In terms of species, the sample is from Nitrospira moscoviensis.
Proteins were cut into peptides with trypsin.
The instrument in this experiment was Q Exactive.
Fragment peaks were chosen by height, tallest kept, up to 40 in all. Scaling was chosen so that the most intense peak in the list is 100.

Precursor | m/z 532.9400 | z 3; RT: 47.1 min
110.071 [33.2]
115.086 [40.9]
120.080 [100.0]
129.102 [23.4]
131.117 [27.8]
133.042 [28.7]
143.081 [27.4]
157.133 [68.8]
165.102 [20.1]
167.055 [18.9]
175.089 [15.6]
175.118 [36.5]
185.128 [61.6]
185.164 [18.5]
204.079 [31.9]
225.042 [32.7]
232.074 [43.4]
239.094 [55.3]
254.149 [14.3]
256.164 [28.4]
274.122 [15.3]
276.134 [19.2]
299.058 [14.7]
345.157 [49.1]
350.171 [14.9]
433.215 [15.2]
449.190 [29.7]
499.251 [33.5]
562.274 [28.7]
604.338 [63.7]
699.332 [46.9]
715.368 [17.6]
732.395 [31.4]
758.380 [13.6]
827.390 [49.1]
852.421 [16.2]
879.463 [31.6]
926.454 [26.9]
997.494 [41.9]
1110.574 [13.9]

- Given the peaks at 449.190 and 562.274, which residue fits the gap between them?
  The difference is 113.084, which corresponds to leucine or isoleucine (L/I), residue mass 113.084.

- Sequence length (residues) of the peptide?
  14 residues in total.

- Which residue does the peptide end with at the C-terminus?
  R (arginine).

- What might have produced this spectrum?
  1) AALC[+57.0215]AIAVQHIC[+57.0215]NR, near certain, 99%

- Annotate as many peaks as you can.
  m/z 175.12: y1
m/z 449.19: y3
m/z 562.27: y4
m/z 699.33: y5
m/z 350.17: y5++
m/z 827.39: y6
m/z 926.45: y7
m/z 997.49: y8
m/z 499.25: y8++
m/z 1110.57: y9
m/z 143.08: b2
m/z 256.16: b3
m/z 115.09: a2
m/z 345.16: ALC[+57.0215] internal
m/z 110.07: imm(H)
m/z 133.04: imm(C(cam))

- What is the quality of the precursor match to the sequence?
  The mass error is -2.7 ppm, as the calculated m/z is 532.9414.

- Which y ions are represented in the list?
  y1, y3, y4, y5, y6, y7, y8 and y9.

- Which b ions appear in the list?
  b2 and b3.

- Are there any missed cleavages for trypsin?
  No site was missed.